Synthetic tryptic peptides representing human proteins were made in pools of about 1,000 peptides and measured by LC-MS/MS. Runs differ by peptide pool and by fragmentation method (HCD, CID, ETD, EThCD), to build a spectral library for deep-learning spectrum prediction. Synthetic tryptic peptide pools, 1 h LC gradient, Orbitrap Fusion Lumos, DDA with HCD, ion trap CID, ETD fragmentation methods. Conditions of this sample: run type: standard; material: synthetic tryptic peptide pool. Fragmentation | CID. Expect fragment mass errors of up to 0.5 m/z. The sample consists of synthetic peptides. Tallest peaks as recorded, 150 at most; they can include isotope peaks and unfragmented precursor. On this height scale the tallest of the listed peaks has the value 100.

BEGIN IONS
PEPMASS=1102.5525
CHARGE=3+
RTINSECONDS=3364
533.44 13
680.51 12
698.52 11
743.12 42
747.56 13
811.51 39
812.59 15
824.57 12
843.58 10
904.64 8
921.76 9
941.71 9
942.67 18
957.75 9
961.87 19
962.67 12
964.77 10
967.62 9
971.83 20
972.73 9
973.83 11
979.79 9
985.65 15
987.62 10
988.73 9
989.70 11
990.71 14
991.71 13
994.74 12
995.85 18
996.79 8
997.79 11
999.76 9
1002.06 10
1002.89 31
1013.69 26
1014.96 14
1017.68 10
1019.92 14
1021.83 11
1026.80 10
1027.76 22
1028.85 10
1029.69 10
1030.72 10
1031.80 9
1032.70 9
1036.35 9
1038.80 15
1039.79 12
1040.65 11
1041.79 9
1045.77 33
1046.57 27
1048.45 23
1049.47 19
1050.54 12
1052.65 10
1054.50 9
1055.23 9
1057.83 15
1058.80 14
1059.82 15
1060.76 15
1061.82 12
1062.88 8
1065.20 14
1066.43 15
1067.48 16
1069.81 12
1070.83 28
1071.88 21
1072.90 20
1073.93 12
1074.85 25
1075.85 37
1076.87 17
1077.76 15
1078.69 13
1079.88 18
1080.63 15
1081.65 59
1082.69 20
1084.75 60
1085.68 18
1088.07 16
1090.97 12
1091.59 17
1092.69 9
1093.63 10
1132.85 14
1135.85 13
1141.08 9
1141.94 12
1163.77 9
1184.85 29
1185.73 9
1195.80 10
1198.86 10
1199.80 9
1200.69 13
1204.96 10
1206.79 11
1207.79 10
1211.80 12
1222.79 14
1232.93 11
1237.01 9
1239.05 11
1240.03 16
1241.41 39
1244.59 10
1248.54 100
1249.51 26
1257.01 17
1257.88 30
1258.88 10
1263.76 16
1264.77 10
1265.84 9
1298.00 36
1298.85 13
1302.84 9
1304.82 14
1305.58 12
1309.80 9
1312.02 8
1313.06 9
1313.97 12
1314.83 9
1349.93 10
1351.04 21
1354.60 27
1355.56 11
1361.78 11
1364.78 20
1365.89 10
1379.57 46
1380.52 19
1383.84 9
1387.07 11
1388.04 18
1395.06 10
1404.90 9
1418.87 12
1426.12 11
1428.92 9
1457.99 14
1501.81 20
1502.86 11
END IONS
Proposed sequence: LEENLIILSQVMGM[Oxidation]AYPSC[Carbamidomethyl]HSC[Carbamidomethyl]VLILGNK (80%) / LEENLIILSQVM[Oxidation]GMAYPSC[Carbamidomethyl]HSC[Carbamidomethyl]VLILGNK (5%)
The doubt is over which residue is modified.
Fragment matches, taking the likeliest candidate: 743.12 y13²⁺, 824.57 y14²⁺, 1027.76 y18²⁺, 1141.08 y20²⁺, 1184.85 y21²⁺, 1195.80 b21²⁺, 1241.41 y22²⁺, 1298.00 y23²⁺, 1383.84 b12